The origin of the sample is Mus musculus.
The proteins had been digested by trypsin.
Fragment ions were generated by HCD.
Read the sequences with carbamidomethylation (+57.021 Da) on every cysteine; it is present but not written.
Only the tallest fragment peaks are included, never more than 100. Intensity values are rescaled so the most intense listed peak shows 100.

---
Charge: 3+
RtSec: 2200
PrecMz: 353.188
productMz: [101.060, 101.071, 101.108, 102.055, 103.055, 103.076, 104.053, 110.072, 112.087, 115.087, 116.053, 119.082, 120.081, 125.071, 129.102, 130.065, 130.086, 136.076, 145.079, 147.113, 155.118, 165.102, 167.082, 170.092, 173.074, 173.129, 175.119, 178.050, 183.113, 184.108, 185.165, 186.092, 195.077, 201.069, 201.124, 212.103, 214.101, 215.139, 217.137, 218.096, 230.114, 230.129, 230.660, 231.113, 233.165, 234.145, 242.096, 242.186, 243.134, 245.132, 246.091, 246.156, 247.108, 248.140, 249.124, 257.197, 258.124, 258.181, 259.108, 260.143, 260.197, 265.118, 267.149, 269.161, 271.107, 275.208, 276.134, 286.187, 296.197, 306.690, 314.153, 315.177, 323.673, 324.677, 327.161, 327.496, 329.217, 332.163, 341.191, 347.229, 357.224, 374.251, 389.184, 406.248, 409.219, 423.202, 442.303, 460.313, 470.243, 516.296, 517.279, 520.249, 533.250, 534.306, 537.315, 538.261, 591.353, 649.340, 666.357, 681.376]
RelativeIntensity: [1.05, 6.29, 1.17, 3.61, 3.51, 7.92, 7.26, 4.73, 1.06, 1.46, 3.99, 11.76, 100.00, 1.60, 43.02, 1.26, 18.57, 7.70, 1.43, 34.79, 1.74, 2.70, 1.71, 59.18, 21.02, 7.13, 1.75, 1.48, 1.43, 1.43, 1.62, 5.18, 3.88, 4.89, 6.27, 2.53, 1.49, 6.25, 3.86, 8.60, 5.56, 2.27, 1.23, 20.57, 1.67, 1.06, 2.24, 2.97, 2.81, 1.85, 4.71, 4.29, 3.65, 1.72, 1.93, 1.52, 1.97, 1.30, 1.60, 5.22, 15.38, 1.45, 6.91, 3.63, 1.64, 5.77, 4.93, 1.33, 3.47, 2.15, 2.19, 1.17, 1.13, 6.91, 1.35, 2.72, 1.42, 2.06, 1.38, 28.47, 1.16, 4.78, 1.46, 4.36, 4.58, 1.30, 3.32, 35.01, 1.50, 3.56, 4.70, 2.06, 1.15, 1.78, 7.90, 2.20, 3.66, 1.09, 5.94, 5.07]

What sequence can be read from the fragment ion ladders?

The precursor sits at m/z 353.188 with charge 3+, so the neutral mass is 1056.542 Da.

Series: y; read from: C-terminus; start: water plus a proton (19.018):
y1 147.113: +128.095 = K
y2 275.208: +128.095 = K
y3 406.248: +131.040 = M
y4 534.306: +128.058 = Q
y5 681.376: +147.070 = F
From the last y ion to the whole peptide (MH+): 376.17 = an unassigned stretch

So far the sequence reads [gap 376.17]FQMKK, with masses in place of the unread parts.

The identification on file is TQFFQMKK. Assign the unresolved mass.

376.17: TQF, 376.175 by calculation
Its calculated mass is 1056.543 Da, and the precursor gives 1056.542.

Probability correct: 99%
Peak labels:
y1: 147.113
y2: 275.208
y3: 406.248
y4: 534.306
y5: 681.376
y5²⁺: 341.191
b2: 230.114
y1-H2O: 129.102
y1-NH3: 130.086
y2-H2O: 257.197
y2-NH3: 258.181
y4-H2O: 516.296
y4-NH3: 517.279
y7-NH3²⁺: 470.243
b2-H2O: 212.103
QFF internal: 423.202
imm Q: 101.071
imm K: 101.108
imm M: 104.053
imm F: 120.081